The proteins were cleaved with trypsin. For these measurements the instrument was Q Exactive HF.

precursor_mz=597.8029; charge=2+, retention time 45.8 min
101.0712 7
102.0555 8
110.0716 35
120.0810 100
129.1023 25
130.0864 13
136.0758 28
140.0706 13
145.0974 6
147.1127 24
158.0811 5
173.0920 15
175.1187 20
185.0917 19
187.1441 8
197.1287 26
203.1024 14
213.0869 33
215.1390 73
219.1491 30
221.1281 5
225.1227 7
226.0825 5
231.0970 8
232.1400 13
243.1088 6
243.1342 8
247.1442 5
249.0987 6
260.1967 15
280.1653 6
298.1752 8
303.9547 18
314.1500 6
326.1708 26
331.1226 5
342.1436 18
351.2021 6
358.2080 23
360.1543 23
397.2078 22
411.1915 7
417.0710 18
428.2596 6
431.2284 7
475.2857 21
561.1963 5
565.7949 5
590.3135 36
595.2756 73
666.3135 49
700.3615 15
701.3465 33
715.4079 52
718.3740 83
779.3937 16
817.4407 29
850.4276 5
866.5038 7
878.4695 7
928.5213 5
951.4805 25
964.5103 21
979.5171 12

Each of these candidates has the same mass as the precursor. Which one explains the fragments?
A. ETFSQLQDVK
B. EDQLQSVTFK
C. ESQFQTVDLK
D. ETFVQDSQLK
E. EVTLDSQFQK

D, peptide ETFVQDSQLK.

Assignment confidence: 99%
Assignments: [(101.0712, "Imm-Q"), (102.0555, "a1"), (120.0810, "Imm-F"), (129.1023, "y1-H2O"), (130.0864, "y1-NH3"), (147.1127, "y1"), (203.1024, "a2"), (213.0869, "b2-H2O"), (231.0970, "b2"), (260.1967, "y2"), (331.1226, "internal QDS"), (360.1543, "b3-H2O"), (475.2857, "y4"), (590.3135, "y5"), (700.3615, "y6-H2O"), (701.3465, "y6-NH3"), (718.3740, "y6"), (817.4407, "y7"), (964.5103, "y8")]